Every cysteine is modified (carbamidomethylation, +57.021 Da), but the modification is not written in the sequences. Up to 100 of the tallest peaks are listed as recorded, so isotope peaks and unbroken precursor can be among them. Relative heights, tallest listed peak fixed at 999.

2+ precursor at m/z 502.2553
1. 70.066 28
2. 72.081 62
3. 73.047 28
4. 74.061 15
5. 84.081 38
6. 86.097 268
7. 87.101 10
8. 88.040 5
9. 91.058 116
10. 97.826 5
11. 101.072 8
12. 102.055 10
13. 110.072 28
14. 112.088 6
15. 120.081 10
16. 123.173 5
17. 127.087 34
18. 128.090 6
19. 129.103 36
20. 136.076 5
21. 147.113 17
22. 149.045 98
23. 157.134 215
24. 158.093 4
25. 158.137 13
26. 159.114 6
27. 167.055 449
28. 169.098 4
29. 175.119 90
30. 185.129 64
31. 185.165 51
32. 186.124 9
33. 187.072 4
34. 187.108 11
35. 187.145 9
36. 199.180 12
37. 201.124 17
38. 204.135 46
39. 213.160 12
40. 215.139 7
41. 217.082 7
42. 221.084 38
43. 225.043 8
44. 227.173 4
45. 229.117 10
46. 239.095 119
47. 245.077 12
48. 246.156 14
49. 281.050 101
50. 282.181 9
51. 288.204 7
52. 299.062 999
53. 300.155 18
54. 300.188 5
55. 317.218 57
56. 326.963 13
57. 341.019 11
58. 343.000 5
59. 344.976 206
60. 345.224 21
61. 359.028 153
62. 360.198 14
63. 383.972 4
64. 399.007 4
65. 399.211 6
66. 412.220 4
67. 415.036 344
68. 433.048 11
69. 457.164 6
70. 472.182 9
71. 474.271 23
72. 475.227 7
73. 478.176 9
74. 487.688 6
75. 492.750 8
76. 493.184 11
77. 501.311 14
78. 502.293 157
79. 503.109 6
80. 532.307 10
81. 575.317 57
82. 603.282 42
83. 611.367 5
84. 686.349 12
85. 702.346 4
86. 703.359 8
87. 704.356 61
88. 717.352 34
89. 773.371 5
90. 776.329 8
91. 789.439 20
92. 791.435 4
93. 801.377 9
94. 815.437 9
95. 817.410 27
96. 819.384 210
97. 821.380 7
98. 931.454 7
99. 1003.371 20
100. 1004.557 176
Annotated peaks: 175.119: y1, 246.156: y2, 345.224: y3, 474.271: y4, 575.317: y5, 704.356: y6, 819.384: y7, 185.129: b2, 300.155: b3, 158.093: y1-NH3, 686.349: y6-H2O, 801.377: y7-H2O, 157.134: a2, 72.081: imm(V), 74.061: imm(T), 86.097: imm(L/I), 88.040: imm(D), 102.055: imm(E), 112.088: imm(R-NH3), 87.101: imm(L/I)+i, 158.137: a2+i
Sequences that fit:
1) ALDETEVAR (0.99)
Monoisotopic mass: 1002.4982 Da; Explained intensity: 23%; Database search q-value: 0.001; Order not shown by the fragments: A1-L2

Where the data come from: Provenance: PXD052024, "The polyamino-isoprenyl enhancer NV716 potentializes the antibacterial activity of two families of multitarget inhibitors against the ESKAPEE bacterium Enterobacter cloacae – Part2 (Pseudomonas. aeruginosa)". Sample origin: Pseudomonas aeruginosa BWHPSA046. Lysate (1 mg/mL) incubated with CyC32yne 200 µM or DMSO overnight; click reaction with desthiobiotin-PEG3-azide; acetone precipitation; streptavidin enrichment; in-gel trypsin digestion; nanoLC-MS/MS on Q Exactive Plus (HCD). Recorded for this sample: strain: PAO1; material: total cell lysate; extract: streptavidin enrichment of desthiobiotin-clicked proteins. Proteins were cut into peptides with trypsin. Spectra were acquired on Q Exactive Plus. Charge deconvolution was applied to those fragments whose charge was readable.